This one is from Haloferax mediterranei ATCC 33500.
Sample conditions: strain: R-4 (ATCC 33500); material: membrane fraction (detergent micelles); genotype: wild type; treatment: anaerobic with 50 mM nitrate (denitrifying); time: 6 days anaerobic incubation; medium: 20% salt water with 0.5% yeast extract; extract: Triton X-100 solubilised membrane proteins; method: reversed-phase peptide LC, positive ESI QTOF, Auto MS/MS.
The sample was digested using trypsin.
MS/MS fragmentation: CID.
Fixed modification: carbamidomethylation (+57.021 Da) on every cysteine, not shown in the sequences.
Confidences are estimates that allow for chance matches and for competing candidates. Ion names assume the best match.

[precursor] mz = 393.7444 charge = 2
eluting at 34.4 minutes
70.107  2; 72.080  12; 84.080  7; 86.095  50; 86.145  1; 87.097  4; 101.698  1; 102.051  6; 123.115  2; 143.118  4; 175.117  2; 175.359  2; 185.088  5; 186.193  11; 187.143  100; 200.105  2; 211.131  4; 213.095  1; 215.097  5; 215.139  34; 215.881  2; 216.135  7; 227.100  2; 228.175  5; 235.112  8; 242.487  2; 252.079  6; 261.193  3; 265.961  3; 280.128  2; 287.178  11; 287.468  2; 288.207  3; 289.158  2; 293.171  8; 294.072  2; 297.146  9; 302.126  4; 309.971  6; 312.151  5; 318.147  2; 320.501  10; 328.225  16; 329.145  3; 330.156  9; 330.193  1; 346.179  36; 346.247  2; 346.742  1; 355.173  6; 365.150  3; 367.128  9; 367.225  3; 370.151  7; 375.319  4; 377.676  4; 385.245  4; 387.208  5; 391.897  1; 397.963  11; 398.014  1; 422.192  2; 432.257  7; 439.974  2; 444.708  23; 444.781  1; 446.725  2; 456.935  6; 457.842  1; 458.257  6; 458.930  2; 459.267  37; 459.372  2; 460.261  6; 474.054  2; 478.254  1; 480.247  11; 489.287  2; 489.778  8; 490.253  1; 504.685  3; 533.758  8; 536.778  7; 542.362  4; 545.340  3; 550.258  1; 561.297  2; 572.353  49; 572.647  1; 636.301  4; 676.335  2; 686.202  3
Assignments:
175.117	y1
289.158	y3
346.179	y4
459.267	y5
572.353	y6
215.139	b2
328.225	b3
187.143	a2
86.095	Imm-L/I
87.097	Imm-L/I 13C
Sequences that fit:
- TIIIGGGR [0.95]
Mods: none
Chemical formula: C34H63N11O10
Error: -2.1 ppm
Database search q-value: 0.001
Residues whose order the peaks leave open: T1-I2